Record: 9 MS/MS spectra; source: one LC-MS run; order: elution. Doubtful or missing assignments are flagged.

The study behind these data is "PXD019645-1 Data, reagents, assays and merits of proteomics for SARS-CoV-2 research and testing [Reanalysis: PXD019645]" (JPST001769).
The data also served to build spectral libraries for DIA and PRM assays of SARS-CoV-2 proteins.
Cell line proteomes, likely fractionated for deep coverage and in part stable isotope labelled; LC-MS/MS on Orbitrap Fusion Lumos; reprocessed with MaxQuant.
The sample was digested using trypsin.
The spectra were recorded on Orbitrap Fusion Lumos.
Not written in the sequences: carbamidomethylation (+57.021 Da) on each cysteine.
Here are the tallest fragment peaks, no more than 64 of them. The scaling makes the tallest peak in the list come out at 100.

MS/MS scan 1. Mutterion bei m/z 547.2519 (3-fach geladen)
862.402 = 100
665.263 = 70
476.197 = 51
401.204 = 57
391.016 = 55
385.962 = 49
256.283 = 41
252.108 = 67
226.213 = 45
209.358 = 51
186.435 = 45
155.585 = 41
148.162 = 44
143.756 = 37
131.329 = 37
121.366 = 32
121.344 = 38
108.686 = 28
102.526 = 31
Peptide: NHGPDSGIGSDNGEKR
Probability: 60%
Annotated peaks: 862.402: y8, 252.108: b2, 665.263: b7

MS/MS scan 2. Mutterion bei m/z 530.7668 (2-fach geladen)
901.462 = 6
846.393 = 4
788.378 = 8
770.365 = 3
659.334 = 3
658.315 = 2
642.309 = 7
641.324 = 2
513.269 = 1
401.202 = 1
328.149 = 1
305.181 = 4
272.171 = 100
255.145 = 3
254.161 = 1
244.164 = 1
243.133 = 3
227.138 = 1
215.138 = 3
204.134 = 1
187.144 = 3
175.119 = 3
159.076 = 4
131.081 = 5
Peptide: no peptide assigned

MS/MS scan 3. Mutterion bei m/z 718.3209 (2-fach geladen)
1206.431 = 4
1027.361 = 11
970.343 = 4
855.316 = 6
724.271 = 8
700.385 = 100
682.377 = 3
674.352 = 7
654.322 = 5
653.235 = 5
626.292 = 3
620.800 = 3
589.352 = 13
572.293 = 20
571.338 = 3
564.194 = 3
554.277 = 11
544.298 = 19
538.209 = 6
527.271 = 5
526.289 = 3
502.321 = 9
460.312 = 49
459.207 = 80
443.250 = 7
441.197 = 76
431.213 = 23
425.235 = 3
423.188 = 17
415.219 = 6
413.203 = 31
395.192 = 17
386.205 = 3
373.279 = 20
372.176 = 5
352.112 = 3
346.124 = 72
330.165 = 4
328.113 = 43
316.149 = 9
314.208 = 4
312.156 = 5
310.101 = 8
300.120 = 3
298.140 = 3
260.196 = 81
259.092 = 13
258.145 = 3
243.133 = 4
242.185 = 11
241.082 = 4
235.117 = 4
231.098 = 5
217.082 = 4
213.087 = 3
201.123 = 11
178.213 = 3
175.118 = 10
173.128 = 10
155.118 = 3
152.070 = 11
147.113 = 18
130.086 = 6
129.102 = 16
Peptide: not identified

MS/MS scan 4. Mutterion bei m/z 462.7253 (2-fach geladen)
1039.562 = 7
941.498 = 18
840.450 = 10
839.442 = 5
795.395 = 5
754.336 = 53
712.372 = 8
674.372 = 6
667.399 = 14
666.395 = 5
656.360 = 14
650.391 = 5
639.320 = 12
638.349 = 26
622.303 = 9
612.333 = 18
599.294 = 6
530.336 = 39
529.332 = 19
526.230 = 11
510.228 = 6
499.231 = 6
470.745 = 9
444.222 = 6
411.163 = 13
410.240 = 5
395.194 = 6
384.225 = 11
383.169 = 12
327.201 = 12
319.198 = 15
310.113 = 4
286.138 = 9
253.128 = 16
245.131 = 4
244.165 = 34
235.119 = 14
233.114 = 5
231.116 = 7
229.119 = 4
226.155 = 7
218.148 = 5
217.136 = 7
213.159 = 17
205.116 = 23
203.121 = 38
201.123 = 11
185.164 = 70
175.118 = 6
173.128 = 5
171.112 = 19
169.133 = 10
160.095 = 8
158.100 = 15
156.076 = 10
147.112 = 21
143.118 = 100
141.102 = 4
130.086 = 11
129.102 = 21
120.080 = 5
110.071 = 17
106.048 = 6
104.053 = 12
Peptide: unidentified

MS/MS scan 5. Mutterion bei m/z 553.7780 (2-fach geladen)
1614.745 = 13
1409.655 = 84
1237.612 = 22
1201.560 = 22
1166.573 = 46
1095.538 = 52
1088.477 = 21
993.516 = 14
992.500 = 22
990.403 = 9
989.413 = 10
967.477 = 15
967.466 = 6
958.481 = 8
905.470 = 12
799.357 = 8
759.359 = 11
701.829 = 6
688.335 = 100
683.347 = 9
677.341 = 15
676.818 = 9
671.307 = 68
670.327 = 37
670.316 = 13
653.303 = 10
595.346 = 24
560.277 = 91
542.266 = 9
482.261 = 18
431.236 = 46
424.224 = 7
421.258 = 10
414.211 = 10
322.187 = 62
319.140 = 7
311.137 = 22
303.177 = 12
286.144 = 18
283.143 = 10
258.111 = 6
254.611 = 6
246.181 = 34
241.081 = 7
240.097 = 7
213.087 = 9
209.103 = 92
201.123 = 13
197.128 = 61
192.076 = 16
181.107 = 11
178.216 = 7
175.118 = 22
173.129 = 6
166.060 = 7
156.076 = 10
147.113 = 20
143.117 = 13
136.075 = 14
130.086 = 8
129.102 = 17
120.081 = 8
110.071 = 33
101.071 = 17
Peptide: unknown

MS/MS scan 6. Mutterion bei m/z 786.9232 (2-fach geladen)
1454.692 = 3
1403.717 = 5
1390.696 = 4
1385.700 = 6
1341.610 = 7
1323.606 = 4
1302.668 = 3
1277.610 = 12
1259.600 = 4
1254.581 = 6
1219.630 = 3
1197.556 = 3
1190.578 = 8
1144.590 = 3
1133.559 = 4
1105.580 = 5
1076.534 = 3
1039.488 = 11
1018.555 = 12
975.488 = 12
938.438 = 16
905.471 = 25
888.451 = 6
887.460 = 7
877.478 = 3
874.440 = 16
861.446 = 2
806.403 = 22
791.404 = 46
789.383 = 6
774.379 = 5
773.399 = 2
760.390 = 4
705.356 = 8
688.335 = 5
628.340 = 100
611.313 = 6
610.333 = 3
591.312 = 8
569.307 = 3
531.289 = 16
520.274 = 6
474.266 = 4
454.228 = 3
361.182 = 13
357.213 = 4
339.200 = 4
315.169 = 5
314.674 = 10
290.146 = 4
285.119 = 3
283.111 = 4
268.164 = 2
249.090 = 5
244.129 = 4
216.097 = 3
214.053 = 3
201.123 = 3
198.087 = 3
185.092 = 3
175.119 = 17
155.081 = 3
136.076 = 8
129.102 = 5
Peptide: no confident match

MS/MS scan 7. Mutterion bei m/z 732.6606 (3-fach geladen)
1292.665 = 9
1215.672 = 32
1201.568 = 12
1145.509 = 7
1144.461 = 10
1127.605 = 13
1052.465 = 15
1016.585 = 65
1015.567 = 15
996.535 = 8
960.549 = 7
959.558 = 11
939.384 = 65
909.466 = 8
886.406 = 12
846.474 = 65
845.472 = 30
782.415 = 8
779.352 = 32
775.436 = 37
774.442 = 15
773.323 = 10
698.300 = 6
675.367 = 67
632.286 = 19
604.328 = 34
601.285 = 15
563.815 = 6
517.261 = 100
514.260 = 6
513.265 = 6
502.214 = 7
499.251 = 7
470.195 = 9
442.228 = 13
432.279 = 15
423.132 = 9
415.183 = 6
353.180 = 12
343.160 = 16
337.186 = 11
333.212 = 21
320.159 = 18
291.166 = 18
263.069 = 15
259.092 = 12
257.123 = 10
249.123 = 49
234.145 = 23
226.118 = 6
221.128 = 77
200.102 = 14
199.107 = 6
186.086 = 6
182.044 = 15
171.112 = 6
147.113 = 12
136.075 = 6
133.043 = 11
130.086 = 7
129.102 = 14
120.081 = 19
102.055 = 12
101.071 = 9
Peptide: unidentified

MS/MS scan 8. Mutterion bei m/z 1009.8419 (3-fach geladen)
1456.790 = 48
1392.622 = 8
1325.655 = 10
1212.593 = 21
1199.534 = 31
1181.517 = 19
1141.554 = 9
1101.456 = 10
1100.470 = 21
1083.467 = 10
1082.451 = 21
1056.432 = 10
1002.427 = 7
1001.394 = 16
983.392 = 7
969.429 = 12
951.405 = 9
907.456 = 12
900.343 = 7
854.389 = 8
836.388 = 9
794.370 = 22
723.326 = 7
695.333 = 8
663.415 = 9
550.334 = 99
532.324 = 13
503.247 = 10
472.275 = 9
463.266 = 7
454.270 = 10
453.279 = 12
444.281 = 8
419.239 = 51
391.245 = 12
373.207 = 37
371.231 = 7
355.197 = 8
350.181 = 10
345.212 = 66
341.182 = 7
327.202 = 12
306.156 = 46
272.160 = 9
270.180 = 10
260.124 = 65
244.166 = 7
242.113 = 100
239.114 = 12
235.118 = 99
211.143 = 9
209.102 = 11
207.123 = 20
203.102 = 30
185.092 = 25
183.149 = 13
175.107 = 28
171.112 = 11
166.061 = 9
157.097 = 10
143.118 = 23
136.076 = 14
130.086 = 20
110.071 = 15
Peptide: unidentified

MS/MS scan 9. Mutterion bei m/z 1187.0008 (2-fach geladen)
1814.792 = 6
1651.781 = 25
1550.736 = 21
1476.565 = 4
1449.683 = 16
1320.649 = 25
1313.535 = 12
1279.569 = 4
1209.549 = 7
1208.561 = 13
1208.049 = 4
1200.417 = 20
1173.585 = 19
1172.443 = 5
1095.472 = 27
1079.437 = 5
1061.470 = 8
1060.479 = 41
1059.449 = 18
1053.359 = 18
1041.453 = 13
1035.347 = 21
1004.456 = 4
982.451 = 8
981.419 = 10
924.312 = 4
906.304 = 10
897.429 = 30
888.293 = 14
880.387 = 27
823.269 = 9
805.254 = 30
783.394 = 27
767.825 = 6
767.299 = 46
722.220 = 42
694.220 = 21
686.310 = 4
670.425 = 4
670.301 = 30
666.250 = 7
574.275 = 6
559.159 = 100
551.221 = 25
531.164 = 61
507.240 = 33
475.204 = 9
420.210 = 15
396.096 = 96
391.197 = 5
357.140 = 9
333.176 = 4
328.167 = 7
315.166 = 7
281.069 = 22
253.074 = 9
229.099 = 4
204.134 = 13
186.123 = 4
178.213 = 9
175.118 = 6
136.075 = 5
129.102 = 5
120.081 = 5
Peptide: not identified